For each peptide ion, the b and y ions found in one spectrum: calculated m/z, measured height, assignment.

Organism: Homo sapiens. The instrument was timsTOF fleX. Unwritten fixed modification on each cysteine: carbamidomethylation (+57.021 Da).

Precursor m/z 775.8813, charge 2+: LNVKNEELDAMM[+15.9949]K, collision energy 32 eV
455.298 74 b4
496.226 100 y4
569.341 33 b5
611.253 54 y5
724.337 30 y6
827.426 68 b7
853.379 26 y7
940.510 14 b8
1055.537 96 b9
1096.465 49 y9
1126.574 39 b10
1224.560 28 y10

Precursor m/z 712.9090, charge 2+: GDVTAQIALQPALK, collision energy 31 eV
260.197 12 y2
272.124 20 b3
331.234 9 y3
373.172 23 b4
428.287 64 y4
444.209 21 b5
556.345 65 y5
572.267 41 b6
669.429 50 y6
685.352 32 b7
740.466 100 y7
756.389 40 b8
853.551 57 y8
869.473 23 b9
981.609 34 y9
997.531 15 b10
1052.646 39 y10
1094.584 7 b11
1153.694 17 y11
1165.621 8 b12
1278.705 4 b13

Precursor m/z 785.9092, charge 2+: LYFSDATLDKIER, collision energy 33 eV
417.246 98 y3
424.223 46 b3
545.341 59 y4
660.367 87 y5
773.452 100 y6
874.499 82 y7
945.536 69 y8
1026.478 25 b9
1060.563 65 y9
1147.595 11 y10
1267.657 37 b11
1294.664 51 y11
1396.699 34 b12

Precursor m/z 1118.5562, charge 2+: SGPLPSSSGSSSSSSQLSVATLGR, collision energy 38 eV
242.114 12 b3
355.198 100 b4
452.250 84 b5
703.410 50 y7
816.494 55 y8
1118.496 99 b13